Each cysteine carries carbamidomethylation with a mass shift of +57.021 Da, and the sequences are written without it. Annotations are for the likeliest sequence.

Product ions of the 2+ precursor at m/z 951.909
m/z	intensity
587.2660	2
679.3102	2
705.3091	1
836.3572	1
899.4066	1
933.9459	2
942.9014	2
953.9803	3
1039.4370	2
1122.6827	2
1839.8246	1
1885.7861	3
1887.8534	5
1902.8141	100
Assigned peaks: {"y(6)": 705.3091, "y(7)": 836.3572, "b(4)": 587.2660, "parent-H2O++": 942.9014, "parent": 1902.8141}
ID: K[hydroxyisobutyryl]QEDFMTTMDANEEK
Est. probability: 40%
Measured neutral mass: 1901.803 Da

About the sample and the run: Material from Mus musculus was analysed. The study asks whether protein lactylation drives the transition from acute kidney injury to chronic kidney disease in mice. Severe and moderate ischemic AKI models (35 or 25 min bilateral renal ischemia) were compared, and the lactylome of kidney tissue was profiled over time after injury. Peptides were produced with trypsin as the protease. The spectra were recorded on timsTOF Pro. Fragment m/z values are singly charged equivalents where a charge could be assigned, and as recorded otherwise.